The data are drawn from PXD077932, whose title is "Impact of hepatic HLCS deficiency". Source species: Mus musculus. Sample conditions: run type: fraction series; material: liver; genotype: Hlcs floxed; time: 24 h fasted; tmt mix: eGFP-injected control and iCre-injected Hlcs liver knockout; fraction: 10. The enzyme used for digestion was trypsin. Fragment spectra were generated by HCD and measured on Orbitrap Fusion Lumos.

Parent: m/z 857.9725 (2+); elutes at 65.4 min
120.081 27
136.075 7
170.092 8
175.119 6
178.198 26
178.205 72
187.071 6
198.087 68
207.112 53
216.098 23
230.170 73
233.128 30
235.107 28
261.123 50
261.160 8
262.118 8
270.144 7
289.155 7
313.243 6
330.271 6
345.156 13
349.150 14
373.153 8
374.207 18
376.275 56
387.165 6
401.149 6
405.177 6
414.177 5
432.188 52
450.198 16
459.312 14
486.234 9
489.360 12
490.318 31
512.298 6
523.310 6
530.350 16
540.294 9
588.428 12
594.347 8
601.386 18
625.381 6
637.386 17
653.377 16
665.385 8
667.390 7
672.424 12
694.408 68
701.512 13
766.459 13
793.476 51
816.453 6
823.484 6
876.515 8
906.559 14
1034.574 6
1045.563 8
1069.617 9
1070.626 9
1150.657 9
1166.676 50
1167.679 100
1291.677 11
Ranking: {"SFNTVPYIVGFNK[TMT6plex]": "almost certain"}
Modifications: a TMT 6/10/11-plex tag on K13; Calculated monoisotopic mass: 1713.9293 Da; Precursor error: +0.7 ppm; Intensity explained: 46%; Cleavages seen: 11 of 12; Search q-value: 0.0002; Protein: Carboxylesterase 1C (Ces1c, P23953); Location: 328-340; Organism: Mus musculus; Precursor neutral mass: 1713.930 Da
Peak identities: 376.275 (y1+ +K[TMT6plex]) | 490.318 (y2+ +N) | 637.386 (y3+ +F) | 694.408 (y4+ +G) | 793.476 (y5+ +V) | 906.559 (y6+ +I) | 1069.617 (y7+ +Y) | 1166.676 (y8+ +P) | 235.107 (b2+ +SF) | 349.150 (b3+ +N) | 450.198 (b4+ +T) | 432.188 (b4-H2O+) | 207.112 (a2+) | 374.207 (internal-PYI) | 120.081 (imm(F)) | 136.075 (imm(Y)) | 230.170 (intact tag) | 1070.626 (y7+ isotope)